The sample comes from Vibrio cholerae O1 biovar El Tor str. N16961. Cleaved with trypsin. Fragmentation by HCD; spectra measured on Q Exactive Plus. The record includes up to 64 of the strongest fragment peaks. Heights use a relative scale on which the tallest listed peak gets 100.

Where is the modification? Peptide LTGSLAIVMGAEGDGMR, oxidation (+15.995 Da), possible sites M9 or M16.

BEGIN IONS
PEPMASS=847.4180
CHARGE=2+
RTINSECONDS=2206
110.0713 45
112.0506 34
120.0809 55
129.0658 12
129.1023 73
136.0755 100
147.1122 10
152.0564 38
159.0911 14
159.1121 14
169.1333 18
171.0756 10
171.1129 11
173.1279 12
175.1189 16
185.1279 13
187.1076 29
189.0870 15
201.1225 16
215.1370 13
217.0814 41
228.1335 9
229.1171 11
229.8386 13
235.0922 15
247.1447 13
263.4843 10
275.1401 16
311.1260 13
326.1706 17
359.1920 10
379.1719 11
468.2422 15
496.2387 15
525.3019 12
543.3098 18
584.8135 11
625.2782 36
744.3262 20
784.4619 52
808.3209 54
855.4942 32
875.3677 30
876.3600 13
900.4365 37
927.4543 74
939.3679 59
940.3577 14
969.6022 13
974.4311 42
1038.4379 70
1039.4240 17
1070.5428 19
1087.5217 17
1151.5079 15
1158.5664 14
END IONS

Position of the modification: M16. Written out: LTGSLAIVMGAEGDGM[+15.9949]R. Supporting ion data: y3 at 379.1719 and y8 at 808.3209. Fit: M16, not M9.

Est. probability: 0.99
Identified fragments: 175.1189 y1, 379.1719 y3, 808.3209 y8, 939.3679 y9, 1038.4379 y10, 1151.5079 y11, 215.1370 b2, 359.1920 b4, 543.3098 b6, 744.3262 y8-CH4SO, 875.3677 y9-CH4SO, 974.4311 y10-CH4SO, 525.3019 b6-H2O